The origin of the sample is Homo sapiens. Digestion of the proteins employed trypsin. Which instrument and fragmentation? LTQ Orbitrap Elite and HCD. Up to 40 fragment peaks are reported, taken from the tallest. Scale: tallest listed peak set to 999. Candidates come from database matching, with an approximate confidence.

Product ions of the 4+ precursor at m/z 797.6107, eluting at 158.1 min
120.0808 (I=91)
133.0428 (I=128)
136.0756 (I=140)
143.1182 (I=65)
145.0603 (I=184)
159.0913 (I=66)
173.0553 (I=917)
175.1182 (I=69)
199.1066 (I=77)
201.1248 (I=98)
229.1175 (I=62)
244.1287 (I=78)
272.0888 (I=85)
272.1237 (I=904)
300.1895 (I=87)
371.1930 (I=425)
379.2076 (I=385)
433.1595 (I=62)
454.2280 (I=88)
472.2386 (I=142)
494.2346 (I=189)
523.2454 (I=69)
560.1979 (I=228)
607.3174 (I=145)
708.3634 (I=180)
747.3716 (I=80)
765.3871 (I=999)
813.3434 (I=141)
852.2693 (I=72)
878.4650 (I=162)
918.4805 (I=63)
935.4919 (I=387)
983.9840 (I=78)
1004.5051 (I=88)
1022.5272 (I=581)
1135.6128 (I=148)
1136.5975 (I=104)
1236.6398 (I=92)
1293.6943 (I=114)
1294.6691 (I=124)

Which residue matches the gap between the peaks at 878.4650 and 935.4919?
The two peaks differ by 57.0269; this matches glycine (G), residue mass 57.0215.

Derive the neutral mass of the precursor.
By the relation M = (m/z − 1.00728) × 4, M is 3186.414 Da.

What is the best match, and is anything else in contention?
1. [+43.0058]-EVVTSEDGSDC[+57.0215]PEAM[+15.9949]DLGTLSGIGTLDGFR (fairly high)
2. [+43.0058]-EVVTSEDGSDC[+57.0215]P[+15.9949]EAMDLGTLSGIGTLDGFR (very low)

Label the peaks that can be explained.
120.0808 immonium F; 133.0428 immonium C(cam); 145.0603 a1+; 173.0553 b1+; 175.1182 y1+; 201.1248 int VT; 229.1175 int DL; 244.1287 a2+; 272.1237 b2+; 300.1895 int VVT; 371.1930 b3+; 379.2076 y3+; 454.2280 b4-H2O+; 472.2386 b4+; 494.2346 y4+; 560.1979 int PEAM[+15.9949]D; 607.3174 y5+; 708.3634 y6+; 747.3716 y7-H2O+; 765.3871 y7+; 878.4650 y8+; 935.4919 y9+; 1004.5051 y10-H2O+; 1022.5272 y10+; 1135.6128 y11+

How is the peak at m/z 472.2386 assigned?
For m/z 472.2386, the assignment is b4+: the first 4 residues (EVVT), charge 1+.

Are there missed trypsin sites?
Zero.

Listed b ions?
b1, b2, b3 and b4.